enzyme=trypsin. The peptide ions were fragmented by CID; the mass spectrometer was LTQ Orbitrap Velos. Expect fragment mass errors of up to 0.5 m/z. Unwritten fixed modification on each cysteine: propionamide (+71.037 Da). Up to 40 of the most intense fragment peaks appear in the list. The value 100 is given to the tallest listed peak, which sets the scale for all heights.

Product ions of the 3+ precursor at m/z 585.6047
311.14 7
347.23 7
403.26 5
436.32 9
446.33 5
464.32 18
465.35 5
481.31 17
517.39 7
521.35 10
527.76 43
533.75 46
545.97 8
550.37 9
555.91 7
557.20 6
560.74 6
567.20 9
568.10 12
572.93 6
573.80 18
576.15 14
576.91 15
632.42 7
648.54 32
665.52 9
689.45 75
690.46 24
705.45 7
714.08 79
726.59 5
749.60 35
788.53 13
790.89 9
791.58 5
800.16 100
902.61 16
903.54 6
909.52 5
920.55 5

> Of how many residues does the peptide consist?
The peptide has 15 residues.

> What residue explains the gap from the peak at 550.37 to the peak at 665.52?
A residue mass of 115.03, that of aspartate (D), matches the observed gap of 115.15.

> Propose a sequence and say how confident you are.
#1 GVTAMETRDEDFVER (99%)

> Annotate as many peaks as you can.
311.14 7 ?
347.23 7 ?
403.26 5 y3
436.32 9 ?
446.33 5 y7-H2O 2+
464.32 18 ?
465.35 5 ?
481.31 17 b9 2+
517.39 7 ?
521.35 10 ?
527.76 43 ?
533.75 46 y8 2+ or y13 3+
545.97 8 b10 2+
550.37 9 y4
555.91 7 ?
557.20 6 ?
560.74 6 ?
567.20 9 ?
568.10 12 ?
572.93 6 ?
573.80 18 ?
576.15 14 ?
576.91 15 ?
632.42 7 ?
648.54 32 y10 2+
665.52 9 y5
689.45 75 ?
690.46 24 ?
705.45 7 ?
714.08 79 y11 2+
726.59 5 b13 2+
749.60 35 y12 2+
788.53 13 ?
790.89 9 b14 2+ or y13-H2O 2+
791.58 5 ?
800.16 100 y13 2+
902.61 16 ?
903.54 6 ?
909.52 5 y7
920.55 5 ?

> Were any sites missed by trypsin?
The count is 1, after R8.

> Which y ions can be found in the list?
y3, y4, y5, y7, y10, y11, y12 and y13.

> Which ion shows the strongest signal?
At m/z 800.16: y13 2+, corresponding to the last 13 residues (TAMETRDEDFVER), charge 2+.

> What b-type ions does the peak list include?
b9, b10 and b13.